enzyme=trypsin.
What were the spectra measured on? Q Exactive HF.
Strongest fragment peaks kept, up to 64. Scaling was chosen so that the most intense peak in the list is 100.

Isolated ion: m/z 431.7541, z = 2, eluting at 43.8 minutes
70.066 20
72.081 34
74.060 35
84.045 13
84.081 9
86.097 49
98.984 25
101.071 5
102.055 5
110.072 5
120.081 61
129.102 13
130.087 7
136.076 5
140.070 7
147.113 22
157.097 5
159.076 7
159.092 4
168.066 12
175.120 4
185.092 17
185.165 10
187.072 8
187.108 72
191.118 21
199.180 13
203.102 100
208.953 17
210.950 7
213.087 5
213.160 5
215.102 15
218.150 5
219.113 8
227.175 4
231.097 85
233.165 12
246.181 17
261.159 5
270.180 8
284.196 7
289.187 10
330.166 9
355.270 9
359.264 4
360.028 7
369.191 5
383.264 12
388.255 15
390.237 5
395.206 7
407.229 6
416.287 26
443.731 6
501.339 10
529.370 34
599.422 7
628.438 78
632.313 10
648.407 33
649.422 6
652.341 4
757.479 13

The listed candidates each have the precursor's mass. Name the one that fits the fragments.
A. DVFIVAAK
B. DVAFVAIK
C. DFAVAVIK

A - DVFIVAAK. Totals of matched b and y ions: 7 for A, 4 for B and 3 for C.

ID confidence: firm, 99%
Interpreted peaks:
m/z 72.081: imm(V)
m/z 84.081: imm(K-NH3)
m/z 86.097: imm(L/I)
m/z 120.081: imm(F)
m/z 129.102: y1-H2O
m/z 130.087: y1-NH3
m/z 147.113: y1
m/z 187.108: a2
m/z 215.102: b2
m/z 218.150: y2
m/z 284.196: internal IVA
m/z 289.187: y3
m/z 388.255: y4
m/z 501.339: y5
m/z 648.407: y6